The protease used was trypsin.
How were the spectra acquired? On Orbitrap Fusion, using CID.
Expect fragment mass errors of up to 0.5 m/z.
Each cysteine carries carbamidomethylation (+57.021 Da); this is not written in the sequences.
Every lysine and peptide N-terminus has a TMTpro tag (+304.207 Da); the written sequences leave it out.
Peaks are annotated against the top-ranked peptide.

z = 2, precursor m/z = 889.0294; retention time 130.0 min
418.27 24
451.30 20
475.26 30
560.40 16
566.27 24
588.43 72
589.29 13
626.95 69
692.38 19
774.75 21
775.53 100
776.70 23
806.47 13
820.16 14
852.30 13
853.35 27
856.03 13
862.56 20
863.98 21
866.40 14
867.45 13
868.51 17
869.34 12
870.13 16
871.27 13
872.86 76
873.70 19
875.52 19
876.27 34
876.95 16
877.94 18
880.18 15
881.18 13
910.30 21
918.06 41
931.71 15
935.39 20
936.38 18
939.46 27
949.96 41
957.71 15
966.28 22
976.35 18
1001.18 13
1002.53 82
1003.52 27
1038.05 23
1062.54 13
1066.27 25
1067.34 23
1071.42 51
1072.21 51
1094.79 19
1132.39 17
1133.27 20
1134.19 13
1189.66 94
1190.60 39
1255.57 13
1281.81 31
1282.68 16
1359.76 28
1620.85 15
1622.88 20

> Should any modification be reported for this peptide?
The answer is no.

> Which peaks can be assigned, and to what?
451.30,y1 +K
775.53,y4 +PIN
1189.66,y8
1359.76,y10 +GI
418.27,b1 +I
475.26,b2 +G
588.43,b3 +I
1002.53,b7
560.40,a3
880.18,prec-H2O++
589.29,b3 iso1
776.70,y4 iso1
1003.52,b7 iso1
1190.60,y8 iso1

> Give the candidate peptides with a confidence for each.
IGIPMADPINK
Conf.: 0.90

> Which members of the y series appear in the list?
y1, y4, y8 and y10.

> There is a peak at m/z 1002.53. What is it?
m/z 1002.53 is identified as b7, representing the first 7 residues (IGIPMAD), charge 1+.